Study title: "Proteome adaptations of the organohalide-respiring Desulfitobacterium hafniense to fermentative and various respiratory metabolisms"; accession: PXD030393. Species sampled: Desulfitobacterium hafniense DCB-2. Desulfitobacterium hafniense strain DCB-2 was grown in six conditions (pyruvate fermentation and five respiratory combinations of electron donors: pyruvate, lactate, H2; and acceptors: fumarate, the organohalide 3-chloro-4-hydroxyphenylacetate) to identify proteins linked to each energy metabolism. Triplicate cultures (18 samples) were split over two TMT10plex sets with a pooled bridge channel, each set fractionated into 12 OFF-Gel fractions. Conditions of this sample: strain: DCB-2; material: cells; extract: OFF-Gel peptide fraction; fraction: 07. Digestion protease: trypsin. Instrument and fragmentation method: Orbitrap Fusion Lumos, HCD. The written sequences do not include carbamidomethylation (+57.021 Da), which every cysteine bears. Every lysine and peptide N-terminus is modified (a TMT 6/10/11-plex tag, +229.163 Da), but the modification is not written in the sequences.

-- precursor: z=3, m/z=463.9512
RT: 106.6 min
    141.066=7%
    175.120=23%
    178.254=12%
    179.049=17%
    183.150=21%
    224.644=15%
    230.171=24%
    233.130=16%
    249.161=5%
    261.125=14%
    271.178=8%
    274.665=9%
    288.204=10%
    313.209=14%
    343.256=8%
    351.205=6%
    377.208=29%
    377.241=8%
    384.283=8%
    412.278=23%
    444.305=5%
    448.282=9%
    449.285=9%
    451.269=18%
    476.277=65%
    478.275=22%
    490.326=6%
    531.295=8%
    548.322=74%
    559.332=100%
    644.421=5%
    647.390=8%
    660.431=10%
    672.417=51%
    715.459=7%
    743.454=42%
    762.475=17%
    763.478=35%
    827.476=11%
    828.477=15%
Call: LTDLAVPYLR
Confidence: 0.99
Alternatives: -
Error: +6.3 ppm
Backbone bonds with an ion: 9 of 9
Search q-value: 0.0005
Source protein: Glutamate--tRNA ligase (gltX, Q250Q8)
Protein positions: 332-341
Species: Desulfitobacterium hafniense
Precursor neutral mass: 1388.832 Da
Residues the ladder does not order: none
Peak assignments: 559.332 [b3] | 548.322 [y4] | 672.417 [b4] | 743.454 [b5] | 230.171 [cleaved tag] | 175.120 [y1] | 451.269 [y3] | 233.130 [internal-PY-CO] | 261.125 [internal-PY] | 288.204 [y2] | 274.665 [y4++] | 531.295 [y4-NH3] | 271.178 [y2-NH3] | 343.256 [b1] | 647.390 [y5] | 715.459 [a5] | 351.205 [y6-NH3++] | 444.305 [b2] | 644.421 [a4]